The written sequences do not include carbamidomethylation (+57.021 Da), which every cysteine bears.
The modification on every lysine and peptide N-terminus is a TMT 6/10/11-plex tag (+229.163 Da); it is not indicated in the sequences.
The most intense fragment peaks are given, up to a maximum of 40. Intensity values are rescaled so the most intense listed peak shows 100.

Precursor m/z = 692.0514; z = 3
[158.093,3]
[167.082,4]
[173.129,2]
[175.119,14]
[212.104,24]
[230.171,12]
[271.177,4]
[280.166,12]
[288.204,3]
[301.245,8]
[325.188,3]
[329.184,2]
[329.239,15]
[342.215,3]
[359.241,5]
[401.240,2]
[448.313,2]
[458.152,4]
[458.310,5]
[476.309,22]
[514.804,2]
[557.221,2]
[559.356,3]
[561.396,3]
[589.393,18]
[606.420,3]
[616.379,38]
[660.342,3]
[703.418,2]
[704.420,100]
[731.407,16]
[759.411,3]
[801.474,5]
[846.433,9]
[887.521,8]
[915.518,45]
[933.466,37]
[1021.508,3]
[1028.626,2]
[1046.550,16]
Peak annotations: 158.09: y1-17, 175.12: y1, 212.10: PN internal, 230.17: intact tag, 271.18: y2-17, 288.20: y2, 301.25: a1, 325.19: PNI internal, 329.18: GTVA internal, 329.24: b1, 342.22: y3-17, 359.24: y3, 448.31: a2, 458.31: y4, 476.31: b2, 559.36: y5, 561.40: a3, 589.39: b3, 616.38: y6, 704.42: b4, 731.41: y7, 801.47: b5, 846.43: y8, 887.52: a6, 915.52: b6, 933.47: y9, 1046.55: y10
Match: VFLDPNILSDDGTVALR (confidence 99%)
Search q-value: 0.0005; Source protein: Prolyl endopeptidase (PREP, P48147); Protein positions: 112-128; Observed mass: 2073.132 Da; Residues the ladder does not order: none

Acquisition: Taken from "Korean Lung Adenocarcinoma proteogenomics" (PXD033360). Source organism: Homo sapiens. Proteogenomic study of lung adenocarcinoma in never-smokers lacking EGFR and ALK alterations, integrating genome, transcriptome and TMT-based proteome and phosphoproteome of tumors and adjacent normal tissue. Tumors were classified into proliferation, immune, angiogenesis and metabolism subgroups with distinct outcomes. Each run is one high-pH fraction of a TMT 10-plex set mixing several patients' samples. Sample details: material: lung tissue; clinical group: never-smoker lung adenocarcinoma without EGFR or ALK alteration; extract: tryptic peptides, high-pH reversed-phase fraction, global proteome; fraction: 7. enzyme=trypsin. Precursors were fragmented using HCD; instrument: Q Exactive.